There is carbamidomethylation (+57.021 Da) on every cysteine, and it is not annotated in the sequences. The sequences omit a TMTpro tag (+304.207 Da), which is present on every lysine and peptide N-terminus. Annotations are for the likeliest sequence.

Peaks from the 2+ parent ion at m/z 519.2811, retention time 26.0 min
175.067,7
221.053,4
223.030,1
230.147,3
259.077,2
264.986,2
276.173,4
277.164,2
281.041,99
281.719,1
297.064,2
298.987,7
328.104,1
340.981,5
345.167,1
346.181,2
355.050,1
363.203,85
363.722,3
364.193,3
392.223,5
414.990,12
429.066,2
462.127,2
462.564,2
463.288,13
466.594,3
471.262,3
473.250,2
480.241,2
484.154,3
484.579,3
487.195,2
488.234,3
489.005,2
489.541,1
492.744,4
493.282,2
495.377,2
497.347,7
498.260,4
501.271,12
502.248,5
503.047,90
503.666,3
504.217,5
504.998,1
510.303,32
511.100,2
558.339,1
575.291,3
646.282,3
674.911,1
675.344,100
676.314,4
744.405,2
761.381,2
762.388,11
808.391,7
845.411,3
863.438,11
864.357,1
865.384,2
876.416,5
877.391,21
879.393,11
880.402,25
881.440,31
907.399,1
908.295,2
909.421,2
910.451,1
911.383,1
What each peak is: {"y2": 276.173, "y3": 363.203, "y5": 575.291, "b2": 463.288, "b4": 675.344, "b5": 762.388, "b6": 863.438, "y3-NH3": 346.181, "b5-H2O": 744.405, "b6-H2O": 845.411}
Putative peptide: SAPDSTR, 0.98
Molecular formula: C36[13C]7H73N11[15N]2O16; Monoisotopic mass: 1036.5474 Da; Precursor error: +0.3 ppm; Backbone bonds with an ion: 4 of 6; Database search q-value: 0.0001; Protein match: Transcriptional regulator, TetR family (KY5_2280c, A0A291Q6X3); Residues whose order the peaks leave open: S1-A2, P3-D4

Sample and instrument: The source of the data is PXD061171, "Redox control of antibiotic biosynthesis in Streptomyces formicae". Sample from Streptomyces formicae. Sample conditions: material: whole-cell biomass; medium: SFM agar; time: 5 days growth. Digestion: trypsin. The mass spectrometer used was Orbitrap Eclipse, with CID as the fragmentation method.